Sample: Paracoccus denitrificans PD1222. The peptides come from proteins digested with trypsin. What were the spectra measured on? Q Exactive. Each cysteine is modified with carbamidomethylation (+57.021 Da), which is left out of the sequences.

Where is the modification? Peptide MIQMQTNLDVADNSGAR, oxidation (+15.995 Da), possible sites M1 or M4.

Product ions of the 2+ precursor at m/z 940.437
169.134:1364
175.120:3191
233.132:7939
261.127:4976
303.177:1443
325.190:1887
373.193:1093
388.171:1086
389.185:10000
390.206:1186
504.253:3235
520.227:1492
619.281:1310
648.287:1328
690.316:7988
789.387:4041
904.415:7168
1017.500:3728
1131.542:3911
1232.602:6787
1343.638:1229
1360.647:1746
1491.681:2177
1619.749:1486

The site of modification is M1; the peptide is M(ox)IQMQTNLDVADNSGAR. Judged by b2 at 261.127, b3 at 389.185 and y14 at 1491.681, the fit is to M1 and not to M4.

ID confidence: high, 99%
Peak annotations:
389.19 b3
690.32 y7
233.13 a2
904.42 y9
1232.60 y12
261.13 b2
789.39 y8
1131.54 y11
1017.50 y10
504.25 y5
175.12 y1
1491.68 y14
325.19 b3-CH4SO
1360.65 y13
520.23 b4
1619.75 y15
303.18 y3
648.29 b5
619.28 y6
1343.64 y13-NH3
390.21 y4
373.19 internal-IQM